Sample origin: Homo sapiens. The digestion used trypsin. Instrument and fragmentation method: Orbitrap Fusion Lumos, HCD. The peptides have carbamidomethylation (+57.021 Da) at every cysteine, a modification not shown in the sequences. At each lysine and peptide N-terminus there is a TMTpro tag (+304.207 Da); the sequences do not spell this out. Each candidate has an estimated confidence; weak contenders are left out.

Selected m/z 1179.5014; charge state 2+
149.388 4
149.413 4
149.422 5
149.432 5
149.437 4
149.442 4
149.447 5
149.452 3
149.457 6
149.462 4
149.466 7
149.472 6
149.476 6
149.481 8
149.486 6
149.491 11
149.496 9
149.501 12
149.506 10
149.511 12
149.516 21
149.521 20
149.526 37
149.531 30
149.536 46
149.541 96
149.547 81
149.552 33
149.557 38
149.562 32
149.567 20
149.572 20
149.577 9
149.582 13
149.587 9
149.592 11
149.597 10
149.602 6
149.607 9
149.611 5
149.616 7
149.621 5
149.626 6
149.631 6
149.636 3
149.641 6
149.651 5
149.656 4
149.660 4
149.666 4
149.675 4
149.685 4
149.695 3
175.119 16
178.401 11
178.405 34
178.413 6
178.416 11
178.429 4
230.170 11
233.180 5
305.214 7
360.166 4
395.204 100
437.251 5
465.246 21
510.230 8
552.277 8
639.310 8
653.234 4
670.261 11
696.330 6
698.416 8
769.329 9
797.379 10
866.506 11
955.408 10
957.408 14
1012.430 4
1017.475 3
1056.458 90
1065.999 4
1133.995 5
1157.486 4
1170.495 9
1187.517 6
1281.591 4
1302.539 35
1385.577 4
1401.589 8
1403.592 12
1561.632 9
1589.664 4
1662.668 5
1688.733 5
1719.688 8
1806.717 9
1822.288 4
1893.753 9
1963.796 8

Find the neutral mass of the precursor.
The calculation (m/z − 1.00728) × 2 returns 2356.988 Da.

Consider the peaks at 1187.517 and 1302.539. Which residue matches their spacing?
Gap: 115.022 | Match: aspartate (D) | Residue mass: 115.027

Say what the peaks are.
y(1) at 175.119 | y(3) at 395.204 | y(4) at 510.230 | y(5) at 670.261 | y(6) at 769.329 | y(7) at 955.408 | y(11) at 1401.589 | y(12) at 1561.632 | y(13) at 1662.668 | y(14) at 1719.688 | y(15) at 1806.717 | y(16) at 1893.753 | b(1) at 465.246 | b(2) at 552.277 | b(3) at 639.310 | b(4) at 696.330 | b(5) at 797.379 | b(6) at 957.408 | b(8) at 1187.517 | b(9) at 1302.539 | b(10) at 1403.592 | b(11) at 1589.664 | b(12) at 1688.733 | b(14) at 1963.796 | y(5)-NH3 at 653.234 | b(10)-H2O at 1385.577 | a(1) at 437.251 | precursor-H2O++ at 1170.495 | cleaved tag at 305.214

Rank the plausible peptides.
CSSGTCVMDTWVCDGYR
How sure: very strong

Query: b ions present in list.
b1, b2, b3, b4, b5, b6, b8, b9, b10, b11, b12 and b14.